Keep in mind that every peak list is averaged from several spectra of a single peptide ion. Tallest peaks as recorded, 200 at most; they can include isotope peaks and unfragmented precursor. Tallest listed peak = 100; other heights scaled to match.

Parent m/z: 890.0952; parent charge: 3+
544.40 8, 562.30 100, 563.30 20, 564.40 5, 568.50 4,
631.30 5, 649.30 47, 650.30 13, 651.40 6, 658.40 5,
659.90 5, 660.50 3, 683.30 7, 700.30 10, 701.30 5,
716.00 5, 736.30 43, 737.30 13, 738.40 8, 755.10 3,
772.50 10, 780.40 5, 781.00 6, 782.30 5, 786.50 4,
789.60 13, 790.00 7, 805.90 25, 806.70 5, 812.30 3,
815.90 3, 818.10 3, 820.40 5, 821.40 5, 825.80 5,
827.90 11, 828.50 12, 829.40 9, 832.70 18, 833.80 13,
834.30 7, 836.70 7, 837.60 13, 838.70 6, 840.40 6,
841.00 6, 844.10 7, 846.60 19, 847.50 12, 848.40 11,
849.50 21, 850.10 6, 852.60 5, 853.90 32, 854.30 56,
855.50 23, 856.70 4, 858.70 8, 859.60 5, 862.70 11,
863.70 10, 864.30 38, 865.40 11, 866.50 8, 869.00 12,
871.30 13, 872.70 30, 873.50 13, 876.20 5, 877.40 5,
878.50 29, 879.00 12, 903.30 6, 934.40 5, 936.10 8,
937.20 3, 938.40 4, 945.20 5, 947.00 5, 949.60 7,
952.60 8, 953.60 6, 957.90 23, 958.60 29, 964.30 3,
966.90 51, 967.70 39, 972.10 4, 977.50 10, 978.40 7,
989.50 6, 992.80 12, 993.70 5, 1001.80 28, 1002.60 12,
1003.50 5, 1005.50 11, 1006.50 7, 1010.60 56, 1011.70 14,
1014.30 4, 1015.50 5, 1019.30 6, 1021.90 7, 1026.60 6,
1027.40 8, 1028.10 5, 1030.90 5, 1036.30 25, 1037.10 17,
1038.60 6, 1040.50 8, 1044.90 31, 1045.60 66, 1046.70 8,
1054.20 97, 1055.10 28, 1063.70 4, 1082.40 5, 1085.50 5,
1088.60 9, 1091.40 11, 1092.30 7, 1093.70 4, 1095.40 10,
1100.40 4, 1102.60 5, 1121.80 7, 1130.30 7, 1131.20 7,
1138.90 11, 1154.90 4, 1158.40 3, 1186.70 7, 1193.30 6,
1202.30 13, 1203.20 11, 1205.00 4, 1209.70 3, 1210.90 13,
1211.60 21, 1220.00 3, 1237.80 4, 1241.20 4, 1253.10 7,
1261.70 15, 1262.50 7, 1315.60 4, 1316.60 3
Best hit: GLPGHYLTLSFEDFNLQSSPGC[Carbamidomethyl]TK, probability 99%
Mods: carbamidomethylation on C22
Formula: C119H178N30O38S
Matched intensity: 33%
Backbone bonds with an ion: 11 of 23
Protein: Cubilin (Cubn, O70244)
Protein positions: 2369-2392
Organism: Rattus norvegicus
Residues whose order the peaks leave open: L2-L9, S10-F11, D13-F14, P20-T23
Identified fragments:
y5	562.30
b19++	1054.20
b18++	1010.60
b17++	966.90
y6	649.30
y7	736.30
y8	864.30
y5 M+1	563.30
b15++	846.60
b23++	1261.70
b14++	789.60
y6 M+1	650.30
y7 M+1	737.30
y23+++	871.30
y8 M+1	865.40
y10	1091.40
y9	977.50
b9	952.60
y9 M+1	978.40
b11	1186.70
y10 M+1	1092.30
b9 M+1	953.60
b12	1315.60
b12 M+1	1316.60

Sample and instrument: Sample: Rattus norvegicus. Fragment ions were generated by CID. Low-resolution MS/MS; allow 0.5 m/z on fragment masses.